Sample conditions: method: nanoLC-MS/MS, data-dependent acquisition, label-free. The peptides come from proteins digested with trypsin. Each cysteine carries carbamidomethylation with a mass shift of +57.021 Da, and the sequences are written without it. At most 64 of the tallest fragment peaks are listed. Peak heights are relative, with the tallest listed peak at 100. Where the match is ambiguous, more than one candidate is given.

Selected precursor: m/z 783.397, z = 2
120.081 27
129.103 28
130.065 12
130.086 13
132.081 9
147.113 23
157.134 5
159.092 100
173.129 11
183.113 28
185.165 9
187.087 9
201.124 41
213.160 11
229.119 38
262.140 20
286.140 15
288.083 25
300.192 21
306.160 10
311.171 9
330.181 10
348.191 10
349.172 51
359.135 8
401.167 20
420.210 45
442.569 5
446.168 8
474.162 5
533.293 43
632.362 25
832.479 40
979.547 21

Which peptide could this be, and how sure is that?
1) LN[Deamidated]GDWFSIVLASDK | 0.98

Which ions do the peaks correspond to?
imm(W) = 159.092 | y3 = 349.172 | y4 = 420.210 | y5 = 533.293 | a2 = 201.124 | y8 = 832.479 | b2 = 229.119 | y1-H2O = 129.103 | imm(F) = 120.081 | y6 = 632.362 | N[Deamidated]GD internal = 288.083 | y1 = 147.113 | y9 = 979.547 | SIV internal = 300.192 | y2 = 262.140 | b4 = 401.167 | b3 = 286.140 | y1-NH3 = 130.086 | IV internal = 213.160 | FSI internal = 348.191 | FSI-H2O internal = 330.181 | IV-CO internal = 185.165 | GDW internal = 359.135 | N[Deamidated]GDW internal = 474.162

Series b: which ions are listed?
b2, b3 and b4.

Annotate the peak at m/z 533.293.
The signal at m/z 533.293 corresponds to y5, namely the last 5 residues (LASDK), charge 1+.

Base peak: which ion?
The signal at m/z 159.092 is annotated imm(W): the immonium ion of tryptophan.

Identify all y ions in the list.
y1, y2, y3, y4, y5, y6, y8 and y9.